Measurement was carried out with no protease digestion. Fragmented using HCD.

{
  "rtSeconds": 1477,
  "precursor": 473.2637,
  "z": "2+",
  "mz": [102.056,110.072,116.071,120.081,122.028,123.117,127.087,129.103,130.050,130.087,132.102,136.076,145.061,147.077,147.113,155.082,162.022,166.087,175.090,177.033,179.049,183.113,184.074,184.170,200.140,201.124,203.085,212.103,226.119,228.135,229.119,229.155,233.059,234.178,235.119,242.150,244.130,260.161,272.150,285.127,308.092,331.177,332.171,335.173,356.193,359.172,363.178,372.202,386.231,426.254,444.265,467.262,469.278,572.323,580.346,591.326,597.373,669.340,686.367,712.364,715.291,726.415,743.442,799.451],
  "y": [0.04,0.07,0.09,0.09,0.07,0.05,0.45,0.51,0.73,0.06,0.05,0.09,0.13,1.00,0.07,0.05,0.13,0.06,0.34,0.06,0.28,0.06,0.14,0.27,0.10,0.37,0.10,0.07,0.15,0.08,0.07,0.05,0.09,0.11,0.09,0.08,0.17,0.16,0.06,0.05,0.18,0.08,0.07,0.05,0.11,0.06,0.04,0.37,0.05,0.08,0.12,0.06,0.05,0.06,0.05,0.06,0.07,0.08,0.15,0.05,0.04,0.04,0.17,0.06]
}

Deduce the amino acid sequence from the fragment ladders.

With a charge of 2+, the precursor at m/z 473.2637 amounts to 944.513 Da as a neutral molecule.

y series from the C-terminal end, starting value H2O + H+ (19.018):
y1 147.077: +128.059 = Q
y2 260.161: +113.084 = L/I
y(n) 743.442: +483.281 = an unresolved gap
Taking the last y ion from MH+ leaves 202.08 = maybe A + M, or C + V, or D + S, or T + T; order not shown

b ladder from the N-terminus, baseline proton = 1.007:
b2 203.085: +202.078 = maybe A + M, or C + V, or D + S, or T + T; order not shown
b3 331.177: +128.092 = K
b4 444.265: +113.088 = L/I
b5 572.323: +128.058 = Q
b6 686.367: +114.044 = N
b7 799.451: +113.084 = L/I
Between the last b ion and the whole peptide (MH+ - H2O): 128.06 = Q

So far the sequence reads {202.078}KLQNLQ, with masses in place of the unread parts. L stands for leucine or isoleucine, which have the same mass.

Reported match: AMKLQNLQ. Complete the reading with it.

The gap of 202.078 is AM, calculated 202.078.
Calculated mass 944.511 Da; observed 944.513 Da.

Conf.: almost certain
Peak assignments: y1-NH3 = 130.050, y1 = 147.077, a2 = 175.090, b2 = 203.085, y2-H2O = 242.150, y2 = 260.161, b3 = 331.177, b6-NH3^2 = 335.173, y3-H2O = 356.193, b4-H2O = 426.254, b4 = 444.265, int LQNL = 469.278, b5 = 572.323, b6-NH3 = 669.340, b6 = 686.367, y6-NH3 = 726.415, y6 = 743.442, b7 = 799.451